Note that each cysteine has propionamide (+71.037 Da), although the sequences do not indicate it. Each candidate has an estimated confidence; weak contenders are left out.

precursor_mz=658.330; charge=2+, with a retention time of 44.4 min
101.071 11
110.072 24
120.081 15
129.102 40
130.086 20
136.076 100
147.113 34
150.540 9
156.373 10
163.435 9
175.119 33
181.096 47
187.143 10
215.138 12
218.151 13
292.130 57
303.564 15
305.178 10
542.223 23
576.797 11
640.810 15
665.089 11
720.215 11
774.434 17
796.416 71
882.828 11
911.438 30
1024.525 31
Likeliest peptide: YQLDPTASISAK plus a sodium ion in place of a proton (+21.982 Da), site not determined (90%)
Precursor neutral mass: 1314.645 Da
Interpreted peaks: 101.071 [immonium Q] | 129.102 [y1-H2O] | 130.086 [y1-NH3] | 136.076 [immonium Y] | 147.113 [y1] | 218.151 [y2] | 292.130 [b2] | 305.178 [y3] | 542.223 [b4] | 576.797 [y11 2+] | 774.434 [y8] | 911.438 [y9] | 1024.525 [y10]

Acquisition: Sample organism: Bos taurus. Experimental condition: strain: German Holstein; material: kidney cortex and medulla; medium: total mixed ration, 15% crude protein. Cleaved with trypsin. Measured on Q Exactive HF.